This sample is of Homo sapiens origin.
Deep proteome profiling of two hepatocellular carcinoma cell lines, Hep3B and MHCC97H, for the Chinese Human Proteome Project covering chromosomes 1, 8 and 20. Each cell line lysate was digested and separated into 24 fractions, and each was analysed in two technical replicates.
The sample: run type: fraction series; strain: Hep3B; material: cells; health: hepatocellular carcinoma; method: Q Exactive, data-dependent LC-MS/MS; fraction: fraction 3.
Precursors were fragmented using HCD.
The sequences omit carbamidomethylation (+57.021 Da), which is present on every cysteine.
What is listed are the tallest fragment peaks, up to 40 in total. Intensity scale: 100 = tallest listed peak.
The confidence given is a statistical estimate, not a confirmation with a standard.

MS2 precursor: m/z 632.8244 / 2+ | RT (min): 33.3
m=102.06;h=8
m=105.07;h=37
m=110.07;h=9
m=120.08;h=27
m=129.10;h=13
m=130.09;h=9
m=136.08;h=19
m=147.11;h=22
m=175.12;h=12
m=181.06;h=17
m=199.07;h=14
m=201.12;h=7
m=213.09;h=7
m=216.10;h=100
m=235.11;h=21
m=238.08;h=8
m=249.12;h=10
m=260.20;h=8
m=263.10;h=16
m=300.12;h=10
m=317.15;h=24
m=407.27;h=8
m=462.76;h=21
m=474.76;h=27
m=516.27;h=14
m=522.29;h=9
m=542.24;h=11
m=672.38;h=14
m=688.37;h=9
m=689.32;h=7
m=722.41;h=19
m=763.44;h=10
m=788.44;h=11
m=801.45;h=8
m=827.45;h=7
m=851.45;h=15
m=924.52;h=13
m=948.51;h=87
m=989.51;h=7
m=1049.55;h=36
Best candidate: SQTPESLDFLK
How sure: 99%
Chemical formula: C56H89N13O20; Mass error: -0.3 ppm; Explained intensity: 70%; Bond coverage: 8 of 10; Source protein: Unconventional myosin-Ie (MYO1E, Q12965)
Peak labels: {"immonium E": 102.06, "immonium F": 120.08, "y1-H2O": 129.10, "y1-NH3": 130.09, "y1": 147.11, "b2-NH3": 199.07, "int(SL)": 201.12, "b2": 216.10, "int(DF-CO)": 235.11, "y2": 260.20, "int(DF)": 263.10, "b3-NH3": 300.12, "b3": 317.15, "y3": 407.27, "y8²⁺": 474.76, "y9-H2O²⁺": 516.27, "y4": 522.29, "int(PESLD)": 542.24, "int(PESLDF)": 689.32, "y6": 722.41, "y7": 851.45, "y8": 948.51, "y9": 1049.55}